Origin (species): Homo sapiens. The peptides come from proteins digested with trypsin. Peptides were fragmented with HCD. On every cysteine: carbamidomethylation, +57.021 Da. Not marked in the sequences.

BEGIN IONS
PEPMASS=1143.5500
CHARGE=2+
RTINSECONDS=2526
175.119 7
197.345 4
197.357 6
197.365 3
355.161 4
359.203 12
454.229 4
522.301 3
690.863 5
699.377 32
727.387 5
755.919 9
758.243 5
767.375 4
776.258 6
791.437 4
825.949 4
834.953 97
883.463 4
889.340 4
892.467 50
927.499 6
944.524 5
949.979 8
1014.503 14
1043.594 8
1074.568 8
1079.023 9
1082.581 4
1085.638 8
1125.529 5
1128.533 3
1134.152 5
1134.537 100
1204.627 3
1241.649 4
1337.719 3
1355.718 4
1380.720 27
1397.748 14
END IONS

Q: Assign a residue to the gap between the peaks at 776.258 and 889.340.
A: Subtraction gives 113.082, which matches the residue mass of leucine or isoleucine (L/I) (113.084).

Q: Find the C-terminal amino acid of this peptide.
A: Arginine, R.

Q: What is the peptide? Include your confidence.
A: EEEDDSALPQEVSIAASRPSR, probability 99%

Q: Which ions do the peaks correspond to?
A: 175.119 [y1], 355.161 [internal PQE], 359.203 [y3], 454.229 [internal PQEV], 522.301 [y10(2+)], 690.863 [y13-17(2+)], 699.377 [y13(2+)], 727.387 [y7-17], 755.919 [y14(2+)], 758.243 [b7-18], 776.258 [b7], 791.437 [y15(2+)], 825.949 [y16-18(2+)], 834.953 [y16(2+)], 883.463 [y17-18(2+)], 889.340 [b8], 892.467 [y17(2+)], 927.499 [y9-17], 944.524 [y9], 949.979 [y18(2+)], 1014.503 [y19(2+)], 1043.594 [y10], 1079.023 [y20(2+)], 1134.537 [p-18(2+)], 1380.720 [y13-17], 1397.748 [y13]

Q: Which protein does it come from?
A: E3 ubiquitin-protein ligase ZFP91 (ZFP91, Q96JP5), residues 130 to 150.